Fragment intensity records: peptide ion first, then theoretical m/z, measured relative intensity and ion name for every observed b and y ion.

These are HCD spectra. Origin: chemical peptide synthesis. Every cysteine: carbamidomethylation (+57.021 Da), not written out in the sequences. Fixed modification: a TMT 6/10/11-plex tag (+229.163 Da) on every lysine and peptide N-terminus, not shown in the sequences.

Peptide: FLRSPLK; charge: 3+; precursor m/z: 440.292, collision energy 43
293.710[11.0] y3 2+;
323.716[49.0] b3 2+;
337.226[2.0] y4 2+;
367.232[7.0] b4 2+;
376.276[100.0] y1;
377.239[81.0] b1;
415.276[3.0] y5 2+;
415.758[3.0] b5 2+;
471.819[5.0] y6 2+;
472.300[4.0] b6 2+;
489.360[51.0] y2;
490.323[31.0] b2;
586.413[36.0] y3;
646.424[1.0] b3;
673.445[14.0] y4

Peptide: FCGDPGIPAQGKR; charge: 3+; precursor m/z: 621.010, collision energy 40
175.119[21.0] y1;
359.232[2.0] y4 2+;
377.239[13.0] b1;
443.277[33.0] y6 2+;
499.819[3.0] y7 2+;
528.330[2.0] y8 2+;
532.377[1.0] y2;
537.269[10.0] b2;
576.856[88.0] y9 2+;
594.291[7.0] b3;
709.318[100.0] b4;
717.457[3.0] y4;
742.896[3.0] y12 2+;
788.494[5.0] y5;
806.370[3.0] b5;
843.956[3.0] b12 2+;
863.392[39.0] b6;
885.547[48.0] y6;
976.476[9.0] b7;
1055.652[4.0] y8;
1152.705[15.0] y9;
1324.753[1.0] y11

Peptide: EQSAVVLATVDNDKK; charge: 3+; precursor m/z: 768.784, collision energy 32
359.213[20.0] b1;
367.270[98.0] y2 2+;
376.276[12.0] y1;
424.784[4.0] y3 2+;
481.805[100.0] y4 2+;
487.271[11.0] b2;
539.319[13.0] y5 2+;
574.303[8.0] b3;
588.853[8.0] y6 2+;
639.377[14.0] y7 2+;
645.341[21.0] b4;
674.895[15.0] y8 2+;
731.438[17.0] y9 2+;
733.534[11.0] y2;
744.409[42.0] b5;
780.972[16.0] y10 2+;
830.506[11.0] y11 2+;
843.477[39.0] b6;
848.561[3.0] y3;
866.024[8.0] y12 2+;
909.540[13.0] y13 2+;
956.561[18.0] b7;
962.604[9.0] y4;
965.038[12.0] b14 2+;
973.570[17.0] y14 2+;
1027.599[11.0] b8;
1077.630[19.0] y5;
1128.646[5.0] b9;
1176.699[8.0] y6;
1277.747[10.0] y7;
1342.742[20.0] b11;
1348.784[10.0] y8;
1461.868[5.0] y9;
1560.936[3.0] y10;
1571.811[17.0] b13

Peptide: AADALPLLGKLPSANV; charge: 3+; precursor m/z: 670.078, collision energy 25
232.129[4.0] y2;
303.166[2.0] y3;
487.251[42.0] y5;
507.811[2.0] y8 2+;
558.308[6.0] b4;
564.353[7.0] y9 2+;
600.335[11.0] y6;
669.421[31.0] y11 2+;
671.393[41.0] b5;
704.950[35.0] b10 2+;
761.492[100.0] b11 2+;
853.534[4.0] b13 2+;
881.529[14.0] b7;
889.053[8.0] b14 2+;
946.074[2.0] b15 2+;
957.593[4.0] y7;
994.613[1.0] b8;
1014.615[20.0] y8;
1127.699[6.0] y9;
1337.835[1.0] y11

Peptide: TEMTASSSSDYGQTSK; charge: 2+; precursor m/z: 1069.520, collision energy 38
331.218[41.0] b1;
376.276[50.0] y1;
460.260[100.0] b2;
463.308[54.0] y2;
564.355[45.0] y3;
591.301[53.0] b3;
692.349[49.0] b4;
749.435[39.0] y5;
763.386[39.0] b5;
850.418[30.0] b6;
912.499[58.0] y6;
937.450[13.0] b7;
1024.482[9.0] b8;
1027.526[10.0] y7;
1111.514[5.0] b9;
1114.558[11.0] y8;
1201.590[12.0] y9;
1226.541[43.0] b10;
1288.622[11.0] y10;
1375.654[17.0] y11;
1389.604[7.0] b11;
1446.691[15.0] y12;
1547.739[6.0] y13;
1574.684[6.0] b13;
1678.779[2.0] y14;
1807.822[1.0] y15

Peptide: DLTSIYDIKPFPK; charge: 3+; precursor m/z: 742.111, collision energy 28
345.197[5.0] b1;
376.276[1.0] y1;
458.281[3.0] b2;
473.328[17.0] y2;
537.857[11.0] y5 2+;
559.329[3.0] b3;
594.399[100.0] y6 2+;
620.397[2.0] y3;
646.361[4.0] b4;
651.913[3.0] y7 2+;
717.450[50.0] y4;
733.445[4.0] y8 2+;
754.442[91.0] b9 2+;
759.445[6.0] b5;
789.987[2.0] y9 2+;
802.969[3.0] b10 2+;
833.503[5.0] y10 2+;
876.503[11.0] b11 2+;
884.026[3.0] y11 2+;
922.508[2.0] b6;
940.568[5.0] y12 2+;
1037.535[36.0] b7;
1074.708[2.0] y5;
1150.619[3.0] b8